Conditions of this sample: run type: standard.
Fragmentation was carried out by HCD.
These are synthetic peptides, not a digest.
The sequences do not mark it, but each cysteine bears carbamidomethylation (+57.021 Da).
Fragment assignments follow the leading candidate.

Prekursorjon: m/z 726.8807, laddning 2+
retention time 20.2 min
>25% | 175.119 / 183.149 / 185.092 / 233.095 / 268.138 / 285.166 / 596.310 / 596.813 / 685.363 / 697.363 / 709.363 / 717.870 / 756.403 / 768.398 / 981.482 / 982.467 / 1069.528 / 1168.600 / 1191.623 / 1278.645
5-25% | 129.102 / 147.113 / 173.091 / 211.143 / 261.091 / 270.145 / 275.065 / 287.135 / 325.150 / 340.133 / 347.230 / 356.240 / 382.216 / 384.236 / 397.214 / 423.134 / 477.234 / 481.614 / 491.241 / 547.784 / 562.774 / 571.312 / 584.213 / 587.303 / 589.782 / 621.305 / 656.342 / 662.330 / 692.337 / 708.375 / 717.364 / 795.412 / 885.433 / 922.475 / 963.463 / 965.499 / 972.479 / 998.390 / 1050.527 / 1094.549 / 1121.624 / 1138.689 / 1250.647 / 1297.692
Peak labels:
y1+ 175.119
y7+ 685.363
y8+ 756.403
y9+ 885.433
y10+ 972.479
y11+ 1069.528
y12+ 1168.600
b3+ 285.166
b4+ 384.236
b7+ 697.363
b8+ 768.398
b10+ 922.475
b12+ 1050.527
b14+ 1278.645
y2-NH3+ 287.135
b3-NH3+ 268.138
a4+ 356.240
a14+ 1250.647
prec-H2O++ 717.870
Assignment: GARVPSEAPGAGVER
Confidence: very high
Molecular formula: C60H101N21O21 | Calculated mass: 1451.7481 Da | Error: -0.9 ppm | Explained intensity: 40% | Bonds covered: 9 of 14 | Precursor neutral mass: 1451.747 Da | Order taken from the database: G1-R3, P9-G10, A11-G12, V13-E14